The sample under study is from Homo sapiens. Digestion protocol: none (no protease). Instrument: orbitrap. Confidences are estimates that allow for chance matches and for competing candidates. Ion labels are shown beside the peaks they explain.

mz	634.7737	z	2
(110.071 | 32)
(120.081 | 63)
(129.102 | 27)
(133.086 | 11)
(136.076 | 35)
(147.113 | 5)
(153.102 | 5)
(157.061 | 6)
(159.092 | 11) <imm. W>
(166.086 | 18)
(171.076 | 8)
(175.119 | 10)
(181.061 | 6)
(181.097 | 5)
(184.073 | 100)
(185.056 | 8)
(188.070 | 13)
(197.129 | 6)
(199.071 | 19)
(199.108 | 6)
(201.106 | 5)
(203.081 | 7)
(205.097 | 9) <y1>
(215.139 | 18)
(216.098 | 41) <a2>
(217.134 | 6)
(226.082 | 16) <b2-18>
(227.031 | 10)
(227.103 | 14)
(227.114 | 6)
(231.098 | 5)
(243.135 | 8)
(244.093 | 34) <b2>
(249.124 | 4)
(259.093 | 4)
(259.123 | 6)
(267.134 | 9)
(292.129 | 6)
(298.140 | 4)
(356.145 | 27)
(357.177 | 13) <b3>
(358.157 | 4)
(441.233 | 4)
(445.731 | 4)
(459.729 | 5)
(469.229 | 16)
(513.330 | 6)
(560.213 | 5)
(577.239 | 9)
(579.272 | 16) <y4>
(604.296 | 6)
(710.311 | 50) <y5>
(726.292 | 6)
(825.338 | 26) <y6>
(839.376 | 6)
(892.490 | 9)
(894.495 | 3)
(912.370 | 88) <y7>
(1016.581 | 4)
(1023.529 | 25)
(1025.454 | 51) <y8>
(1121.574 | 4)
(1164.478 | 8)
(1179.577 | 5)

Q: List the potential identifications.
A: NELSDMSRMW [0.99]

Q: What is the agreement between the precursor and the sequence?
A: The error is +0.2 ppm, given a calculated m/z of 634.7735.